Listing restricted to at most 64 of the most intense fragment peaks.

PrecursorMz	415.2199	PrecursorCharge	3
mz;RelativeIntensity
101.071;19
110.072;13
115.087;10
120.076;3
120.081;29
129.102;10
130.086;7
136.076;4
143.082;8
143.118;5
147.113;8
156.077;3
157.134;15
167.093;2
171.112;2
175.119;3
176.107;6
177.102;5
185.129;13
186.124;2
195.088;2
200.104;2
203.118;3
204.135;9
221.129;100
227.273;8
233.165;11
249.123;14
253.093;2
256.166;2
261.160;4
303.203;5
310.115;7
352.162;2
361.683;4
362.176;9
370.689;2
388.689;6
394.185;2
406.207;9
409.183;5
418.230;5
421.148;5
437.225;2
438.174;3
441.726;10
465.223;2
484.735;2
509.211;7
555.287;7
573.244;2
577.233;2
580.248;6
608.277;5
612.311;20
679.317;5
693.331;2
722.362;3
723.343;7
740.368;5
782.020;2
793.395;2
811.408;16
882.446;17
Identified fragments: y1 at 147.113 | y2 at 204.135 | y3 at 303.203 | y4 at 418.230 | y5 at 555.287 | y6 at 612.311 | y7 at 740.368 | y7++ at 370.689 | y8 at 811.408 | y8++ at 406.207 | y9 at 882.446 | y9++ at 441.726 | b2 at 249.123 | y1-H2O at 129.102 | y1-NH3 at 130.086 | y2-H2O at 186.124 | y7-H2O at 722.362 | y7-NH3 at 723.343 | y7-H2O++ at 361.683 | y7-NH3++ at 362.176 | y8-H2O at 793.395 | a2 at 221.129 | int(AA-CO) at 115.087 | int(AA) at 143.082 | int(IA-CO) at 157.134 | int(GH-CO) at 167.093 | int(IA) at 185.129 | int(GH) at 195.088 | int(AQ) at 200.104 | int(FI-CO) at 233.165 | int(HD) at 253.093 | int(IAA) at 256.166 | int(FI) at 261.160 | int(GHD) at 310.115 | int(HDV) at 352.162 | int(AQGH) at 394.185 | int(GHDV) at 409.183 | int(QGHD) at 438.174 | imm Q at 101.071 | imm H at 110.072 | imm F at 120.081
Interpretation: TFIAAQGHDVGK, probability 0.99
Elemental formula: C55H86N16O17; Calculated monoisotopic mass: 1242.6357 Da; Precursor mass error: +1.8 ppm; Bond coverage: 10 of 11; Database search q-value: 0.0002; Measured neutral mass: 1242.638 Da; Order not fixed by the main ion series: T1-F2

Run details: The digestion used trypsin. Method used for fragmentation: HCD.